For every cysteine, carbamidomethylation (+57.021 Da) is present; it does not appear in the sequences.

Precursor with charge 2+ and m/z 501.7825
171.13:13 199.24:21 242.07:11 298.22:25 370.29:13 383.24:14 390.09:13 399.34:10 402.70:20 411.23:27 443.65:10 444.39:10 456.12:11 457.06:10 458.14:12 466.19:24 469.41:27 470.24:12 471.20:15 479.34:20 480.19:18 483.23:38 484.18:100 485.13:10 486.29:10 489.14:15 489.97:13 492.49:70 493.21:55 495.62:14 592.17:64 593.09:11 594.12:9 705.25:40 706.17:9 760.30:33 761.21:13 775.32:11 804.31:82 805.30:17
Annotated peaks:
390.09  y3 +NTR
592.17  y5 +DS
705.25  y6 +L
804.31  y7 +V
402.70  y7^2
298.22  b3 +VVV
411.23  b4 +L
171.13  a2
383.24  a4
492.49  parent-18^2
593.09  y5 isotope
706.17  y6 isotope
805.30  y7 isotope
Peptide call: VVVLDSNTR
Probability correct: 0.98
Monoisotopic mass: 1001.5506 Da | Matched intensity: 43% | Bonds covered: 4 of 8 | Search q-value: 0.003 | Precursor neutral mass: 1001.550 Da

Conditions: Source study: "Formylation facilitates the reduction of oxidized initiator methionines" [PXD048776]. The sample was obtained from Escherichia coli. Recorded for this sample: method: C18 nanoLC, Orbitrap Fusion Lumos, positive mode, DDA CID. The sample was digested using trypsin. Fragmentation = CID. MS2 resolution: low (0.5 m/z tolerance).